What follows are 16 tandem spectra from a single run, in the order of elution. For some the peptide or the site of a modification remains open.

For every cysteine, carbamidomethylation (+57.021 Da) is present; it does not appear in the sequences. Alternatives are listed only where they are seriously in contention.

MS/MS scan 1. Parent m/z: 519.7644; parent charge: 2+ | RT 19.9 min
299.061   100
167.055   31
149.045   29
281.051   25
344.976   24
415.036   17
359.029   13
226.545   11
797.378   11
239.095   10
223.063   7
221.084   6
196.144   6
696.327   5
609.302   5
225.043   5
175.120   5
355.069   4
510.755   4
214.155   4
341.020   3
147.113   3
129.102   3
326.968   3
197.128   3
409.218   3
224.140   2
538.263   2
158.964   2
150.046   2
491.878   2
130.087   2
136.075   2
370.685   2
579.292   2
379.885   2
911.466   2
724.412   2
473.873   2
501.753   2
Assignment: QITSAEYAR (0.90)
Mods: none
Assignments:
- imm. Y, 136.08
- y1, 175.12
- a2, 214.16
- b2-H2O, 224.14
- y3, 409.22
- parent-H2O^2, 510.76
- y4, 538.26
- y5, 609.30
- y6, 696.33
- y7, 797.38

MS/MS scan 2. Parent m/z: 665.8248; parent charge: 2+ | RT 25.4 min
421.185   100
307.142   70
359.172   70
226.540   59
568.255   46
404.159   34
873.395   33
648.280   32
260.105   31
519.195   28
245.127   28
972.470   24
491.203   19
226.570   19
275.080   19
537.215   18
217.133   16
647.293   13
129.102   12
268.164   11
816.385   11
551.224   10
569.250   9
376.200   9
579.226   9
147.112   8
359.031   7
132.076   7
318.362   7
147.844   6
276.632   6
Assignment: VCVVGPASEEQR (0.90)
Mods: only the fixed ones
Assignments:
- b2, 260.11
- b3, 359.17
- y7, 816.39
- y8, 873.40
- y9, 972.47

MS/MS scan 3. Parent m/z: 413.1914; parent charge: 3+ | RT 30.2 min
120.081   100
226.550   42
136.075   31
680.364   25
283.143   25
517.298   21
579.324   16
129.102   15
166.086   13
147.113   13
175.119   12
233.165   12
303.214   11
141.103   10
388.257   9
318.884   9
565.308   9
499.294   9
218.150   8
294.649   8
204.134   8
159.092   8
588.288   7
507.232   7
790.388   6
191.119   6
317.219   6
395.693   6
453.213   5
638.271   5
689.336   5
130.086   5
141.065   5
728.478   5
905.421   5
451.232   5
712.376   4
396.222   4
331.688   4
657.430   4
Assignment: GGAFDTTHFER (0.99)
Mods: none
Assignments:
- imm. F, 120.08
- y1, 175.12
- y4^2, 294.65
- y6^2, 395.69
- y3, 451.23
- y7^2, 453.21
- y4, 588.29
- y5, 689.34
- y6, 790.39
- y7, 905.42

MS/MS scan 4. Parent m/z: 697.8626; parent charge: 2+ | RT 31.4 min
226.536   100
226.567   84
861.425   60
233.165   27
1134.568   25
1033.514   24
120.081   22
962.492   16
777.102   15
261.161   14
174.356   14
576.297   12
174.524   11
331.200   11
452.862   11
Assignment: FLTATPTSASSPSK (0.90)
Mods: none
Assignments:
- imm. F, 120.08
- a2, 233.17
- b2, 261.16
- y3, 331.20
- y6, 576.30
- y9, 861.43
- y10, 962.49
- y11, 1033.51
- y12, 1134.57

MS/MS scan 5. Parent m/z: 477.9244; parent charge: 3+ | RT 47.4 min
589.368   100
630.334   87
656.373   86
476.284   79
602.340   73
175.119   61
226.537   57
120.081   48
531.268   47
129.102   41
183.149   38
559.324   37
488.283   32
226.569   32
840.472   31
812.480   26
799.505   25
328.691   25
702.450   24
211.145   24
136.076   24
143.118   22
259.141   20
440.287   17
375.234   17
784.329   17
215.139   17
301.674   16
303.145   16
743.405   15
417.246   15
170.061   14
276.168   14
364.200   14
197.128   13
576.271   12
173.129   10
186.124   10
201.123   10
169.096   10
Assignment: GKFDQLSPAALER (0.99)
Mods: none
Assignments:
- imm. F, 120.08
- b2-NH3, 169.10
- y1, 175.12
- b2, 186.12
- y6^2, 328.69
- y3, 417.25
- y4, 488.28
- y5, 559.32
- y6, 656.37
- y7, 743.41
Probable co-eluting peptide: YRPNVPIITVTR [z=3] - y2 276.17, y3 375.23, y4 476.28, b4 531.27, y5 589.37, b5 630.33, y6 702.45, y7 799.51, b7 840.47

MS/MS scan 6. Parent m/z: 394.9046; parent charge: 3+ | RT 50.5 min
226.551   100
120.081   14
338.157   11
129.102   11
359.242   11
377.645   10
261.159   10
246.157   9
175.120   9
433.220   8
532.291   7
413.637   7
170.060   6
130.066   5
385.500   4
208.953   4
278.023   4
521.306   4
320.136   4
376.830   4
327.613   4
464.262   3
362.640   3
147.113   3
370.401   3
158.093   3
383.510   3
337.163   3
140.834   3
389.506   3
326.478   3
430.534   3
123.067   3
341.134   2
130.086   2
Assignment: QAHLVLFLNK (0.90)
Mods: none
Assignments:
- imm. F, 120.08
- y1-H2O, 129.10
- y1-NH3, 130.09
- y1, 147.11
- y2, 261.16
- b3-NH3, 320.14
- b3, 337.16
- b4-NH3, 433.22
- y4, 521.31
- b5-NH3, 532.29

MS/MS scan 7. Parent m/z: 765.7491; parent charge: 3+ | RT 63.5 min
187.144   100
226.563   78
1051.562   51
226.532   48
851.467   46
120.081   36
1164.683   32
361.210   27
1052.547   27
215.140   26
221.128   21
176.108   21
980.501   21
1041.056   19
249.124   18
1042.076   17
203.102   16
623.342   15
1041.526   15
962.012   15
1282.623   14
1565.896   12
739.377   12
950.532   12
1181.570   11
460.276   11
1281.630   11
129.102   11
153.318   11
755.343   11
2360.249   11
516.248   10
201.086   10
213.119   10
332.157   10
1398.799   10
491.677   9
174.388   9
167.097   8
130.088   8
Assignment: TLSAGGSGVSSQVLTVSSIGGFRK (0.60) / another sequence or form (0.40)
Assignments:
- imm. F, 120.08
- y1-H2O, 129.10
- y1-NH3, 130.09
- a2, 187.14
- b2, 215.14
- y8, 851.47
- y9, 950.53
- y20^2, 962.01
- y22^2, 1041.06
- y11, 1164.68

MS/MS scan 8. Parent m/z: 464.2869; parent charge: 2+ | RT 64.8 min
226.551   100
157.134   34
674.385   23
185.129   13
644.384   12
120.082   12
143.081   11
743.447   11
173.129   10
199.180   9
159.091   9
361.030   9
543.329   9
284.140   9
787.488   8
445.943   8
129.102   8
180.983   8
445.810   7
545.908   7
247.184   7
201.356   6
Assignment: ALVTPWLK (0.90)
Mods: none
Assignments:
- y1-H2O, 129.10
- a2, 157.13
- imm. W, 159.09
- b2, 185.13
- y4, 543.33
- y5, 644.38
- y6, 743.45

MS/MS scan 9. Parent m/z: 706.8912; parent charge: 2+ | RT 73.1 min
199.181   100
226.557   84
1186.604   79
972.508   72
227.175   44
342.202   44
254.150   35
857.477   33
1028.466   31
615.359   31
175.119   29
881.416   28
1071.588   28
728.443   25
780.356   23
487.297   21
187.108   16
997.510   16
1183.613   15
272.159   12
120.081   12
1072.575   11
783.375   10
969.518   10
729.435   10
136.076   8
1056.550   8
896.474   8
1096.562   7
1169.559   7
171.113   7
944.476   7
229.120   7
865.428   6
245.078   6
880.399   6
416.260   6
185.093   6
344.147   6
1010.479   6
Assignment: LLDVDELQAQIR (0.99)
Mods: none
Assignments:
- y1, 175.12
- a2, 199.18
- b2, 227.18
- int(DE), 245.08
- b3, 342.20
- int(VDE), 344.15
- y3, 416.26
- y4, 487.30
- y5, 615.36
- y6, 728.44
- y7, 857.48
- a9, 969.52
- y8, 972.51
- b9, 997.51
- y9, 1071.59
- y10, 1186.60

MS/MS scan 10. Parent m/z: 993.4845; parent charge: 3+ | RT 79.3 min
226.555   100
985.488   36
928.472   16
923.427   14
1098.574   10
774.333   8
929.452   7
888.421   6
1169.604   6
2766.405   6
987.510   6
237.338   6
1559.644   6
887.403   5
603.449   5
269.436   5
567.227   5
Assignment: KLTYDCAAPPSTEFDIAIGPMASAAGAPR (0.60) / another sequence or form (0.40)
Assignments:
- b8, 923.43
- y10, 928.47
- y11, 985.49
- y12, 1098.57
- y13, 1169.60

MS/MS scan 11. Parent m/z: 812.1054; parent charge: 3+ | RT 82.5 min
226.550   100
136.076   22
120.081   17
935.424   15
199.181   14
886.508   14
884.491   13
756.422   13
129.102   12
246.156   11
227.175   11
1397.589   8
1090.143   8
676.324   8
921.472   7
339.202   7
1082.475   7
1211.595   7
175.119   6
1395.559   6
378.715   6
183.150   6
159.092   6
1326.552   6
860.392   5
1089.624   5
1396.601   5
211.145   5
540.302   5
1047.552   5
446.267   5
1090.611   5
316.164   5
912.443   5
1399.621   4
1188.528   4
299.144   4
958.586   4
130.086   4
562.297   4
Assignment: KISELPAFPIQYYAGPGGVEGLK (0.60) / another sequence or form (0.40)
Assignments:
- imm. F, 120.08
- y1-H2O, 129.10
- y1-NH3, 130.09
- imm. Y, 136.08
- int(PIQ), 339.20
- y8^2, 378.72
- y4, 446.27
- b10-NH3^2, 540.30
- y8, 756.42
- y10, 884.49
- b8, 886.51
- y11, 1047.55

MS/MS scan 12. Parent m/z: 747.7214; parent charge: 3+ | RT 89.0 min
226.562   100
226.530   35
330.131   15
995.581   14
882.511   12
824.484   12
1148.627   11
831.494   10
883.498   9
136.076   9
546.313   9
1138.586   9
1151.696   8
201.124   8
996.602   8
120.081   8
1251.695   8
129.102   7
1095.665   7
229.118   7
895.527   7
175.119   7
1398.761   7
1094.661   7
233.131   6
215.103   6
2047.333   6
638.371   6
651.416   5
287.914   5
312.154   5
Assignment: VDDIADLTFLNEASVVHNLR (0.90)
Mods: none
Assignments:
- imm. F, 120.08
- y1, 175.12
- b2, 215.10
- b3, 330.13
- y5, 638.37
- y7, 824.48
- y8, 895.53
- y10, 1138.59
- y11, 1251.70
- y12, 1398.76

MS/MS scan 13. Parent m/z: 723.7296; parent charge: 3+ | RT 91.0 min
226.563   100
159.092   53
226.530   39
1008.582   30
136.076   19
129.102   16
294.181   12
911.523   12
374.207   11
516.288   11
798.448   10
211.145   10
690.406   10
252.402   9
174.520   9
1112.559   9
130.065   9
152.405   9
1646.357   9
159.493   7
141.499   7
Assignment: GVPLHSVPTSWPLYIVEFK (0.90)
Mods: none
Assignments:
- a2, 129.10
- imm. Y, 136.08
- imm. W, 159.09
- int(PL), 211.15
- y2, 294.18
- int(PLY), 374.21
- b7, 690.41
- y6, 798.45
- y7, 911.52
- y8, 1008.58

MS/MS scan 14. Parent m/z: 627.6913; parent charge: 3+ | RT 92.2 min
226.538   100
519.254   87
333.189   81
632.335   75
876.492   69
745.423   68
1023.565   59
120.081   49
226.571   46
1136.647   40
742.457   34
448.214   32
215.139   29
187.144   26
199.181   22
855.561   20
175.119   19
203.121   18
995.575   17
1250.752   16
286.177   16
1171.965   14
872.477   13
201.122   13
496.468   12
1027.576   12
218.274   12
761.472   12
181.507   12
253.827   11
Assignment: AVIVHGLADFILIADGTR (0.99)
Mods: none
Assignments:
- imm. F, 120.08
- y1, 175.12
- y3, 333.19
- y4, 448.21
- y5, 519.25
- y6, 632.34
- y7, 745.42
- b8, 761.47
- b9, 876.49
- a10, 995.58
- b10, 1023.57
- b11, 1136.65

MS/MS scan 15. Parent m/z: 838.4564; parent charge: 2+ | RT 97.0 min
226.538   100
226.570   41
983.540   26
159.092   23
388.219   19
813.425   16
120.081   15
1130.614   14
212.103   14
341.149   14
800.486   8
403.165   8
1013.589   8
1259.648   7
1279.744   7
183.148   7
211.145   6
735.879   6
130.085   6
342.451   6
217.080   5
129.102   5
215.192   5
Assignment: SEWFLNVTVVLPSGK (0.90)
Mods: none
Assignments:
- imm. F, 120.08
- y1-H2O, 129.10
- y1-NH3, 130.09
- imm. W, 159.09
- b2, 217.08
- y4, 388.22
- b3, 403.17
- y8, 800.49
- y10, 1013.59

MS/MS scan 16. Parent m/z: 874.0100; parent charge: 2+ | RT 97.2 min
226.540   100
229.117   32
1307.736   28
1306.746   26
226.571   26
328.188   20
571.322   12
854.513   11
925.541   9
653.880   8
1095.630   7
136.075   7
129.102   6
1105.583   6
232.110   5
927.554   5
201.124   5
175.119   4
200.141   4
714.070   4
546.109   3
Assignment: VEVLPNGLAGIIPGLER (0.90)
Mods: none
Assignments:
- y1, 175.12
- a2, 201.12
- b2, 229.12
- b3, 328.19
- y5, 571.32
- y13^2, 653.88
- y8, 854.51
- y9, 925.54
- y13, 1306.75

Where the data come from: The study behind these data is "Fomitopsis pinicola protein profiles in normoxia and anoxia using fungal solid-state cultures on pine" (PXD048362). Sampled organism(s): Fomitopsis pinicola. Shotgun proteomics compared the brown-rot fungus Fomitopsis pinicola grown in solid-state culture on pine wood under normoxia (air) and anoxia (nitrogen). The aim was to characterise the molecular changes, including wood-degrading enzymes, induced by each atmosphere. Peptides were produced with trypsin as the protease. What were the spectra measured on? Orbitrap Exploris 480.